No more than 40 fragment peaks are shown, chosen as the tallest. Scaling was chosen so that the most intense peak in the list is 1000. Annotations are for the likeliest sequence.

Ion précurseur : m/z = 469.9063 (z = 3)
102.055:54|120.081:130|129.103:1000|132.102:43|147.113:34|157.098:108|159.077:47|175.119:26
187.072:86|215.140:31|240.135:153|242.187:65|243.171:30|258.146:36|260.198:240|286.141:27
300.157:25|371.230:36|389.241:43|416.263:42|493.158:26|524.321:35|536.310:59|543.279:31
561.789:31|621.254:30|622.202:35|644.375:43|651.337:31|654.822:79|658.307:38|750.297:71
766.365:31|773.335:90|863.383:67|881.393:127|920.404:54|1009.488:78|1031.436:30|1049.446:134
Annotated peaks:
y(1)	132.10
y(2)	260.20
y(3)	389.24
y(4)	536.31
y(5)	651.34
y(6)	766.37
y(7)	881.39
y(8)	1009.49
y(9)^2	561.79
y(11)^2	654.82
b(2)	157.10
b(3)	286.14
y(2)-H2O	242.19
y(2)-NH3	243.17
y(3)-H2O	371.23
y(7)-H2O	863.38
a(2)	129.10
a(3)	258.15
internal-GE-CO	159.08
internal-GE	187.07
internal-GEL	300.16
internal-DDDF	493.16
immonium E	102.06
immonium F	120.08
Call: VGELKDDDFEKI - 0.99
Chemical formula: C62H98N14O23
Monoisotopic mass: 1406.6929 Da
Precursor neutral mass: 1406.697 Da

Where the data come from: The origin of the sample is Homo sapiens. Sample conditions: clinical group: histologically normal; time: adult; material: B cells; extract: basic reversed-phase peptide fractionation; method: basic reversed-phase fractionation, LTQ Orbitrap Velos; fraction: 06. Method used for fragmentation: HCD.